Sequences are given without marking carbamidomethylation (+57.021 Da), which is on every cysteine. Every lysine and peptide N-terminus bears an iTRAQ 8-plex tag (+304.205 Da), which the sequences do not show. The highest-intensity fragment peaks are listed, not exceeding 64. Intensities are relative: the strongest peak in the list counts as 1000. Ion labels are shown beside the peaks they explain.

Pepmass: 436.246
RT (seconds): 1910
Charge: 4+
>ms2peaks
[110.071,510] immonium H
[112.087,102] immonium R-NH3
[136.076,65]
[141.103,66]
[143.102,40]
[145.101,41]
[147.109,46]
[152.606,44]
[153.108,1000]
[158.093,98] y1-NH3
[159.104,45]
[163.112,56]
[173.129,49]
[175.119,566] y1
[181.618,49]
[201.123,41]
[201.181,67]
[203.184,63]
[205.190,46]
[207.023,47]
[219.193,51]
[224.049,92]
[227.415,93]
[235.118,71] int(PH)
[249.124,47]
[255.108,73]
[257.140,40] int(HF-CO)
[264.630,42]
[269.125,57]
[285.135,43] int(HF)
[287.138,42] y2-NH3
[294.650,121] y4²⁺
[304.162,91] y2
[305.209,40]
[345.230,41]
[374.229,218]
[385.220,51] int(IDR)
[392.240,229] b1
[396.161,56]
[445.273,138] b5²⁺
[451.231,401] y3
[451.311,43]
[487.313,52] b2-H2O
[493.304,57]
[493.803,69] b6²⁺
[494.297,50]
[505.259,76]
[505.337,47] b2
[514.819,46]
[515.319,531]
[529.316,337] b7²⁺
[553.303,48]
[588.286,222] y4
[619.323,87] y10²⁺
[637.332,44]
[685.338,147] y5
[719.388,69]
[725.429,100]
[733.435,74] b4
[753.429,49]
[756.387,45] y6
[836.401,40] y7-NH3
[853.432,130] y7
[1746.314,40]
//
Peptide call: SLIDRPAPHFER, probability 99%
Modified residues: only the fixed ones; Chemical formula: C71[13C]7H124N23[15N]O21; Calculated mass: 1740.9578 Da; Explained intensity: 50%; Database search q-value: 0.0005; Observed mass: 1740.955 Da; Peptide ends: one end was not made by the enzyme; Order taken from the database: I3-D4

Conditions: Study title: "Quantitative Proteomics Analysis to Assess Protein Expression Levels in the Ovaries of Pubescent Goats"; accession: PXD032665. The material is from Capra hircus. The sample: strain: Anhui white goat; material: ovary; itraq mix: prepubertal and pubertal ovaries. Digest: trypsin. The mass spectrometer used for acquisition was Q Exactive HF.